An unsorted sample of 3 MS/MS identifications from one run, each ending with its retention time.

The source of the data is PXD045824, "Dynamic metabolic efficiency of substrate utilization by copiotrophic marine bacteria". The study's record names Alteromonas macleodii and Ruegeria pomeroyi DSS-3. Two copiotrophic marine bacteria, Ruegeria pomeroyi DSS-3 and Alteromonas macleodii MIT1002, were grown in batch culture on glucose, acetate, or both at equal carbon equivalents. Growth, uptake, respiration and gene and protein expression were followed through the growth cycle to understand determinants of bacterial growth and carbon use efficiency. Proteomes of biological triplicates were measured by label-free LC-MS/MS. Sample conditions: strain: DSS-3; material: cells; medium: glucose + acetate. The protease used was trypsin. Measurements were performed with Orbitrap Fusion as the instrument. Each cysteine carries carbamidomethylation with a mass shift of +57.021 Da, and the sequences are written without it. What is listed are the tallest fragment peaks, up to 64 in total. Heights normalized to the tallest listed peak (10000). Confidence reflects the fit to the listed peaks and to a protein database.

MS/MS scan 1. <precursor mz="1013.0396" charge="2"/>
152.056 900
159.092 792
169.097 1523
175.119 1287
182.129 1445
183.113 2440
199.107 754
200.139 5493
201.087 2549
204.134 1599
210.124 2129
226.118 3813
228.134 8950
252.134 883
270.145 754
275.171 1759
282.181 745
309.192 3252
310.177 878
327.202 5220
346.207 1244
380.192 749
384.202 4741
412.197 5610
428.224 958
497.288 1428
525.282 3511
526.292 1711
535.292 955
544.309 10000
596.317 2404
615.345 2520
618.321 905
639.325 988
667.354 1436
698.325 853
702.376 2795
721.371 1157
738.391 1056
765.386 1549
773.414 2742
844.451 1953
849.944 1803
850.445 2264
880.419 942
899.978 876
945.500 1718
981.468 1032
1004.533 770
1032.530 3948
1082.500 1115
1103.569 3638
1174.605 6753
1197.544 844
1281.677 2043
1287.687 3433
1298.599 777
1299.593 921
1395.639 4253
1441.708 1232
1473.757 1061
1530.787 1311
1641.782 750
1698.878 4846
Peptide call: QVVPAGWIAASTAASAPTAAGK, confident
Assignments:
ion	m/z
Imm-W	159.09
int PA	169.10
int PT	199.11
a2+	200.14
y2+	204.13
b2-H2O+	210.12
int PAG	226.12
b2+	228.13
int APT-H2O	252.13
int APT	270.15
y3+	275.17
b3-H2O+	309.19
b3-NH3+	310.18
b3+	327.20
y4+	346.21
int PAGW	412.20
int PAGWI	525.28
y6-H2O+	526.29
b6-NH3+	535.29
y6+	544.31
int PAGWIA	596.32
y7+	615.35
y8+	702.38
b7-NH3+	721.37
b7+	738.39
y9+	773.41
y10+	844.45
y19++	849.94
y19++ 13C	850.45
y11+	945.50
precursor-NH3++	1004.53
y12+	1032.53
y13+	1103.57
y14+	1174.61
y15+	1287.69
y16+	1473.76
y17+	1530.79
y19+	1698.88
Likely also present: EALEGAGSGIVHEEYVPTDTTDFTAAAER/3 at m/z 1012.81, with y1+ 175.12, b2+ 201.09, y6+ 618.32, y7+ 765.39, y8+ 880.42, y9+ 981.47, y11+ 1197.54, y13+ 1395.64, b16+ 1641.78
RT: 93.8 min

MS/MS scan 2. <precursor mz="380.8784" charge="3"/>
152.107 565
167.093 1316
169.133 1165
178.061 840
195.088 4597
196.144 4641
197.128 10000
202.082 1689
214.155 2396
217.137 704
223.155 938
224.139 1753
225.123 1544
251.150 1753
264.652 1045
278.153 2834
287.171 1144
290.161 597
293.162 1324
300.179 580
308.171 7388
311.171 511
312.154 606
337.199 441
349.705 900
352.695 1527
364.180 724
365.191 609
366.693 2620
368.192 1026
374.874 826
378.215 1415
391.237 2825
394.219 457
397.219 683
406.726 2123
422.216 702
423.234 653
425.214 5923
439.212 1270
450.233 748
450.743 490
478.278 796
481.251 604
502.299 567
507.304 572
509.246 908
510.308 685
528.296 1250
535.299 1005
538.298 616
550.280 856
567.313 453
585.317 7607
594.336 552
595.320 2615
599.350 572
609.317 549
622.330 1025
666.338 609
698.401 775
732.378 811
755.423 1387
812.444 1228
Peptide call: QLSGGIGHLMK, confident
Assignments:
ion	m/z
int GH-CO	167.09
int GH	195.09
int SGG	202.08
a2+	214.16
int HL-CO	223.16
b2-H2O+	224.14
b2-NH3+	225.12
int HL	251.15
y4++	264.65
y2+	278.15
y5++	293.16
int IGH	308.17
b3-H2O+	311.17
b3-NH3+	312.15
y6++	349.71
int GIGH	365.19
b8-H2O++	366.69
b4-H2O+	368.19
precursor-H2O+++	374.87
y7++	378.22
y3+	391.24
y8++	406.73
b9-H2O++	423.23
b5-H2O+	425.21
int GHLM	439.21
y4+	528.30
b6-H2O+	538.30
y5+	585.32
b7-H2O+	595.32
y6+	698.40
b8-H2O+	732.38
y7+	755.42
y8+	812.44
RT: 61.2 min

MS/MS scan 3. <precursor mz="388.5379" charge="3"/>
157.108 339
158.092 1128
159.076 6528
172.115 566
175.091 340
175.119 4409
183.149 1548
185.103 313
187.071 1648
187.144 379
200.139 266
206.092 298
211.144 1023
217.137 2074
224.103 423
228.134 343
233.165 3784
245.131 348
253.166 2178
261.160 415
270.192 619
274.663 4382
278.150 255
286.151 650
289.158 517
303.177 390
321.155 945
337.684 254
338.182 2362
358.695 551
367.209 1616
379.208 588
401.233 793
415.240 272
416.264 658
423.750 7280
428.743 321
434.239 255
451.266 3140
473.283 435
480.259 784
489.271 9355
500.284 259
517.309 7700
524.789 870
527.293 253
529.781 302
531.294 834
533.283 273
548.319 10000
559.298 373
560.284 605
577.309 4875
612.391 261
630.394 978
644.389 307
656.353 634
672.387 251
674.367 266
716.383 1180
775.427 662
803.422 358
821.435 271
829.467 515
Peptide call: DAMIRPTGFR, confident
Assignments:
ion	m/z
y1-H2O+	157.11
y1-NH3+	158.09
a2+	159.08
y1+	175.12
b2+	187.07
int MI-CO	217.14
int MI	245.13
int IR	270.19
y5++	289.16
y6-NH3++	358.70
y6++	367.21
y3+	379.21
int MIR	401.23
y7-NH3++	415.24
y7++	423.75
y4+	480.26
y8++	489.27
y9++	524.79
y5-H2O+	559.30
y5-NH3+	560.28
y5+	577.31
y6-NH3+	716.38
y7-NH3+	829.47
RT: 60.6 min